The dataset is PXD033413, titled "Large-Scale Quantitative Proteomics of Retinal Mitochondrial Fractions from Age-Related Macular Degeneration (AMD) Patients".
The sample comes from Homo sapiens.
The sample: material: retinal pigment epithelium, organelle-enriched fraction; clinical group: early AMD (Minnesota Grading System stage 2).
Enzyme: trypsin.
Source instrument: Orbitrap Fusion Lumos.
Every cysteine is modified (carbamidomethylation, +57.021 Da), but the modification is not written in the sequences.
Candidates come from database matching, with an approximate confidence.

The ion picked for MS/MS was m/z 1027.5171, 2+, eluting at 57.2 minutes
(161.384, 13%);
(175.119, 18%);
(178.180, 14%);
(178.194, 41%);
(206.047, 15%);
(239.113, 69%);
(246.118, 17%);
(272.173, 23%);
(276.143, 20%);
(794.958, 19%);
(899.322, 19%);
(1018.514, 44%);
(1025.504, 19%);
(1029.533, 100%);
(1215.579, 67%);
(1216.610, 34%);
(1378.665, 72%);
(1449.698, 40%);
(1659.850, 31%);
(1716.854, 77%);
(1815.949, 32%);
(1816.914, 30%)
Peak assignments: {"175.119": "y1", "1029.533": "y10", "1215.579": "y12", "1378.665": "y13", "1449.698": "y14", "1659.850": "y16", "1716.854": "y17", "239.113": "b2", "1025.504": "b10", "1018.514": "parent-H2O++"}
Sequence: HTVGPIAYGEPSASQAAELR - 90%
PTMs: none; Chemical formula: C89H140N26O30; Theoretical neutral mass: 2053.0229 Da; Precursor error: -1.6 ppm; Backbone bonds with an ion: 8 of 19; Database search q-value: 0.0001; Protein: ADP-ribose glycohydrolase MACROD1 (MACROD1, Q9BQ69); Location: 225-244; Measured neutral mass: 2053.020 Da; Cleavage: one end was not made by the enzyme